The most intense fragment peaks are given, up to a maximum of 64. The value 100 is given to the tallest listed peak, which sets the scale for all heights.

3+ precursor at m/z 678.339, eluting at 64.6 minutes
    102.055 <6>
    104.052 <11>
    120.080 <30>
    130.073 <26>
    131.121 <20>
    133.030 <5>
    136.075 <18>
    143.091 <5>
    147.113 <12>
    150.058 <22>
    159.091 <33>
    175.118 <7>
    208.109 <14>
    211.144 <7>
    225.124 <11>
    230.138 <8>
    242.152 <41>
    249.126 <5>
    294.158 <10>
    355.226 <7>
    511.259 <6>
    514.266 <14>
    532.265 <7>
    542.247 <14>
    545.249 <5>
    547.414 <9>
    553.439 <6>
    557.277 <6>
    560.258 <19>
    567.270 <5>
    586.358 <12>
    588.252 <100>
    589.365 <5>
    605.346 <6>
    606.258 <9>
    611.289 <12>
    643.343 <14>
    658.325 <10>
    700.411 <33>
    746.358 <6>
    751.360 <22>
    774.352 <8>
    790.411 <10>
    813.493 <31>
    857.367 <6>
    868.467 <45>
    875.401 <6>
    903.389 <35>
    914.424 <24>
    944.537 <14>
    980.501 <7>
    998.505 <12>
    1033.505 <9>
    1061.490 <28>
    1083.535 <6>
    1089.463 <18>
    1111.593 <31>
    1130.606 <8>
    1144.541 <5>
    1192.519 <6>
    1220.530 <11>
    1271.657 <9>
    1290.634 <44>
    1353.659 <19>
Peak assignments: 175.118 (y1) | 586.358 (y5) | 700.411 (y6) | 813.493 (y7) | 944.537 (y8) | 1130.606 (y9) | 611.289 (b5) | 774.352 (b6) | 903.389 (b7) | 1089.463 (b8) | 545.249 (b8²⁺) | 1220.530 (b9) | 746.358 (a6) | 875.401 (a7) | 1192.519 (a9) | 102.055 (imm(E)) | 104.052 (imm(M)) | 136.075 (imm(Y)) | 159.091 (imm(W))
What it could be:
1. DRNPQYEWMLNALNLR, probability 0.99
Modified residues: none | Elemental formula: C89H137N27O26S | Matched intensity: 28% | Cleavages seen: 8 of 15 | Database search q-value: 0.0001

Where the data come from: Proteolysis was carried out with trypsin.